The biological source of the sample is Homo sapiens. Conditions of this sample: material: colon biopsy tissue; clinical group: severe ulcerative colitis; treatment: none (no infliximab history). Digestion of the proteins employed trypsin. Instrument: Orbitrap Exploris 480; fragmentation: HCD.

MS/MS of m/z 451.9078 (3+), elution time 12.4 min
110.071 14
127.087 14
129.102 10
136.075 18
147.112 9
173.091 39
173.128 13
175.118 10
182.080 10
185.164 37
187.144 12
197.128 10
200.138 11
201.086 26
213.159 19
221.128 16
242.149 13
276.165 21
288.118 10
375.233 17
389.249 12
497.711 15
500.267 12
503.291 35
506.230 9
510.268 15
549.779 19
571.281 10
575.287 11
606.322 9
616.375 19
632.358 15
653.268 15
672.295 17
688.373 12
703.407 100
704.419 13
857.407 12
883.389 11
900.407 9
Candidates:
1. VLLQGK[Carbamyl]GDSEHK: 35%
Fragment assignments: 147.112 (y1) | 672.295 (y6) | 900.407 (y8) | 571.281 (y10++) | 213.159 (b2) | 129.102 (y1-H2O) | 883.389 (y8-NH3) | 506.230 (y9-NH3++) | 185.164 (a2) | 110.071 (immonium H)